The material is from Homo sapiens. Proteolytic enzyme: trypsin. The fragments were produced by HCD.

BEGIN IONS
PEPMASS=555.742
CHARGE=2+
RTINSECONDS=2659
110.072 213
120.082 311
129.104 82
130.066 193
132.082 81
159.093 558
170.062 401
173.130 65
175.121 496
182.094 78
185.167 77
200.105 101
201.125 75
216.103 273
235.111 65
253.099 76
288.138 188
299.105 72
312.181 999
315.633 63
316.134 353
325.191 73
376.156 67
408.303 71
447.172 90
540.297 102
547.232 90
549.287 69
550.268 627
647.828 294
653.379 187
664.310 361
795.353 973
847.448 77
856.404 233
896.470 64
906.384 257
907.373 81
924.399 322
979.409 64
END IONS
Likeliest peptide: WQ[+0.9840]MNPYDR - 0.99
Cleavages seen: 5 of 7
Protein match: ATP-dependent RNA helicase DDX1 (DDX1, Q92499)
Species: Homo sapiens
Residues whose order the peaks leave open: P5-D7
Peak assignments:
* 795.353 = y6
* 550.268 = y4
* 159.093 = imm W
* 175.121 = y1
* 664.310 = y5
* 316.134 = b2
* 924.399 = y7
* 906.384 = y7-H2O
* 288.138 = a2
* 547.232 = prec-NH3²⁺
* 447.172 = b3
* 907.373 = y7-NH3
* 299.105 = b2-NH3
* 376.156 = internal PYD